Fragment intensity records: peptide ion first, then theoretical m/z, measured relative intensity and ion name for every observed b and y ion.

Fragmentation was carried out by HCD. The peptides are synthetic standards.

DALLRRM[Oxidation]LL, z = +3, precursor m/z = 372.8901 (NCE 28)
(132.102 | 70) y1;
(187.071 | 17) b2;
(245.186 | 8) y2;
(352.715 | 15) y5++;
(409.257 | 81) y6++;
(465.799 | 100) y7++;
(501.318 | 24) y8++

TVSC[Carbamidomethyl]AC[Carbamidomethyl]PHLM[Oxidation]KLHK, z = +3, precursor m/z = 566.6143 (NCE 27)
(147.113 | 2) y1;
(201.123 | 16) b2;
(284.172 | 1) y2;
(288.155 | 1) b3;
(397.256 | 1) y3;
(510.295 | 1) y8++;
(590.310 | 2) y9++;
(625.828 | 9) y10++;
(705.844 | 6) y11++;
(749.360 | 100) y12++;
(798.894 | 2) y13++;
(1019.582 | 2) y8

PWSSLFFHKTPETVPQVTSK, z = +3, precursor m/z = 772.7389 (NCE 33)
(147.113 | 21) y1;
(234.145 | 14) y2;
(284.139 | 59) b2;
(335.193 | 27) y3;
(371.171 | 12) b3;
(434.261 | 15) y4;
(458.203 | 8) b4;
(543.295 | 16) y10++;
(571.287 | 7) b5;
(616.317 | 13) b10++;
(659.372 | 100) y6;
(718.356 | 6) b6;
(726.396 | 6) y13++;
(779.888 | 5) b13++;
(799.930 | 7) y14++;
(829.422 | 11) b14++;
(859.488 | 9) y8;
(930.007 | 18) y16++;
(988.531 | 11) y9;
(1017.039 | 23) y18++;
(1085.584 | 48) y10;
(1110.078 | 16) y19++;
(1130.578 | 7) b9;
(1186.631 | 17) y11;
(1314.726 | 9) y12

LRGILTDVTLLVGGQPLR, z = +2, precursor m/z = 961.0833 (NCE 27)
(175.119 | 16) y1;
(270.192 | 21) b2;
(385.256 | 11) y3;
(627.357 | 15) y6;
(647.908 | 4) b12++;
(654.430 | 4) b6;
(726.426 | 5) y7;
(769.457 | 100) b7;
(839.510 | 11) y8;
(868.525 | 6) b8;
(904.541 | 4) y17++;
(952.594 | 53) y9;
(969.573 | 7) b9;
(1053.641 | 12) y10;
(1082.657 | 4) b10;
(1152.710 | 86) y11;
(1195.741 | 7) b11;
(1267.737 | 13) y12;
(1294.809 | 8) b12;
(1368.785 | 8) y13;
(1481.869 | 8) y14;
(1536.911 | 13) b15;
(1651.974 | 19) y16;
(1747.048 | 9) b17

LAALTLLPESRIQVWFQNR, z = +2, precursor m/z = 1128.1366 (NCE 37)
(175.119 | 51) y1;
(185.128 | 82) b2;
(256.166 | 100) b3;
(289.162 | 19) y2;
(369.250 | 28) b4;
(470.297 | 38) b5;
(564.289 | 28) y4;
(583.381 | 25) b6;
(667.360 | 64) y10++;
(750.368 | 19) y5;
(836.950 | 18) y13++

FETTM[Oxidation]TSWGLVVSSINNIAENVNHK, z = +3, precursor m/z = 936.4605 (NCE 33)
(147.113 | 6) y1;
(277.118 | 69) b2;
(284.172 | 18) y2;
(378.166 | 17) b3;
(398.215 | 24) y3;
(497.283 | 10) y4;
(611.326 | 31) y5;
(676.849 | 6) y12++;
(720.365 | 6) y13++;
(740.369 | 29) y6;
(769.900 | 8) y14++;
(811.406 | 100) y7;
(819.434 | 8) y15++;
(904.487 | 18) y17++;
(924.490 | 21) y8;
(997.526 | 9) y18++;
(1038.533 | 27) y9;
(1041.042 | 10) y19++;
(1057.430 | 12) b9;
(1152.576 | 63) y10;
(1170.514 | 13) b10;
(1265.660 | 10) y11;
(1269.582 | 5) b11;
(1352.692 | 19) y12;
(1439.724 | 42) y13;
(1538.792 | 20) y14;
(1637.861 | 5) y15

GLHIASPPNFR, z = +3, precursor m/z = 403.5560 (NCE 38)
(171.113 | 1) b2;
(175.119 | 19) y1;
(267.145 | 5) y4++;
(290.166 | 20) b6++;
(308.172 | 63) b3;
(315.672 | 7) y5++;
(322.187 | 13) y2;
(338.692 | 1) b7++;
(421.256 | 13) b4;
(436.230 | 22) y3;
(492.293 | 11) b5;
(533.283 | 100) y4;
(579.325 | 11) b6;
(630.336 | 7) y5

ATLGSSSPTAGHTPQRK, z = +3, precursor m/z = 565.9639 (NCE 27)
(147.113 | 1) y1;
(173.092 | 11) b2;
(286.176 | 1) b3;
(343.198 | 2) b4;
(430.230 | 1) b5;
(498.273 | 1) y9++;
(517.262 | 1) b6;
(528.325 | 3) y4;
(546.799 | 10) y10++;
(590.315 | 9) y11++;
(604.294 | 1) b7;
(629.373 | 1) y5;
(633.310 | 1) b14++;
(633.831 | 16) y12++;
(677.347 | 26) y13++;
(697.339 | 8) b15++;
(705.858 | 100) y14++;
(762.400 | 52) y15++;
(766.432 | 1) y6;
(775.390 | 1) b16++;
(812.924 | 1) y16++;
(823.453 | 1) y7;
(894.490 | 1) y8;
(995.538 | 1) y9;
(1092.591 | 1) y10

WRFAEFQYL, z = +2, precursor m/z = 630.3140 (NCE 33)
(132.102 | 15) y1;
(295.165 | 22) y2;
(343.188 | 8) b2;
(345.672 | 4) b5++;
(419.206 | 6) b6++;
(483.235 | 5) b7++;
(490.256 | 3) b3;
(561.293 | 7) b4;
(564.767 | 3) b8++;
(690.336 | 68) b5;
(837.404 | 44) b6;
(965.463 | 100) b7;
(1128.526 | 13) b8

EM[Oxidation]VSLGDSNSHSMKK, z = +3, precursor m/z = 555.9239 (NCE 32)
(147.113 | 22) y1;
(275.208 | 9) y2;
(277.085 | 24) b2;
(359.189 | 2) y6++;
(376.154 | 4) b3;
(406.248 | 5) y3;
(416.211 | 2) y7++;
(459.727 | 28) y8++;
(493.280 | 15) y4;
(517.240 | 10) y9++;
(545.751 | 100) y10++;
(602.293 | 59) y11++;
(630.339 | 9) y5;
(645.809 | 94) y12++;
(695.343 | 47) y13++;
(717.371 | 12) y6;
(831.414 | 6) y7;
(918.446 | 16) y8;
(1033.473 | 11) y9;
(1090.495 | 37) y10;
(1203.579 | 4) y11;
(1290.611 | 3) y12

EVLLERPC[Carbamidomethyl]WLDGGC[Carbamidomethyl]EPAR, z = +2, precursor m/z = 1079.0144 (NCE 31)
(175.119 | 22) y1;
(229.118 | 6) b2;
(342.202 | 6) b3;
(343.209 | 26) y3;
(740.430 | 11) b6;
(746.325 | 100) y7;
(787.354 | 14) y13++;
(861.352 | 6) y8;
(1014.493 | 6) y17++;
(1411.704 | 39) b11;
(1417.599 | 11) y12

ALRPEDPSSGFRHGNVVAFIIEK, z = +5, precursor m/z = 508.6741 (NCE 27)
(147.113 | 24) y1;
(185.128 | 12) b2;
(276.155 | 22) y2;
(325.200 | 9) y5++;
(341.230 | 9) b3;
(341.680 | 18) b6++;
(389.239 | 45) y3;
(433.722 | 11) b8++;
(502.324 | 37) y4;
(503.252 | 11) b14+++;
(541.266 | 100) b15+++;
(574.289 | 76) b16+++;
(587.653 | 10) y16+++;
(607.311 | 32) b17+++;
(620.004 | 21) y17+++;
(630.990 | 47) b18+++;
(649.392 | 32) y5;
(682.352 | 61) b6;
(720.429 | 97) y6;
(811.395 | 26) b15++;
(819.497 | 13) y7;
(945.982 | 9) b18++

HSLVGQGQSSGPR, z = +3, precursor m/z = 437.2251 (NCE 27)
(175.119 | 3) y1;
(208.616 | 1) y4++;
(219.129 | 1) b4++;
(225.098 | 15) b2;
(247.640 | 4) b5++;
(252.132 | 3) y5++;
(272.172 | 5) y2;
(311.669 | 8) b6++;
(316.162 | 1) y6++;
(329.193 | 23) y3;
(338.182 | 22) b3;
(340.180 | 11) b7++;
(344.672 | 1) y7++;
(404.209 | 1) b8++;
(408.702 | 1) y8++;
(416.225 | 41) y4;
(437.212 | 15) y9++;
(437.251 | 62) b4;
(447.725 | 4) b9++;
(494.272 | 26) b5;
(503.257 | 100) y5;
(622.331 | 30) b6;
(631.316 | 16) y6;
(679.352 | 14) b7;
(688.337 | 35) y7;
(807.411 | 4) b8